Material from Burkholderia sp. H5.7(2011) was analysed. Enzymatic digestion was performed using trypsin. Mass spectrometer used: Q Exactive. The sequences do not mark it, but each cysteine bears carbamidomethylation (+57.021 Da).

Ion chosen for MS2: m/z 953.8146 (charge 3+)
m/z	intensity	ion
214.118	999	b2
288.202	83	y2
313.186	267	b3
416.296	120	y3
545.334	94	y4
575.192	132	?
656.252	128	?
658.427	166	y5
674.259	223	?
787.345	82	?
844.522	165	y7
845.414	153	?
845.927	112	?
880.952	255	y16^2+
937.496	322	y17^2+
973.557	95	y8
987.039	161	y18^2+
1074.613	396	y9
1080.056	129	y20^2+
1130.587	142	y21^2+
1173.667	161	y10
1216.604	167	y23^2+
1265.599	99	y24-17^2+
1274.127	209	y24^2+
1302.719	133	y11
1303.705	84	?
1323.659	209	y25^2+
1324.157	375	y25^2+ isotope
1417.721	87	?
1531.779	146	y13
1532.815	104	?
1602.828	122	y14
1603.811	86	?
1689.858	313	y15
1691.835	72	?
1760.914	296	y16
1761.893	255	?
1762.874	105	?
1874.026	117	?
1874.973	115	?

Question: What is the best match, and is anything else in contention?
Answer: NVVDGDTGEVIASANDEVTESVLEKLR
Posterior probability: 0.99
Other contenders: nothing close

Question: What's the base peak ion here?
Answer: Identity of m/z 214.118: b2 - the first 2 residues (NV), charge 1+.

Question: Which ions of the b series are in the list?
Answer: b2 and b3.

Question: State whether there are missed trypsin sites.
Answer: Cleavage did not occur after K25; the total is 1.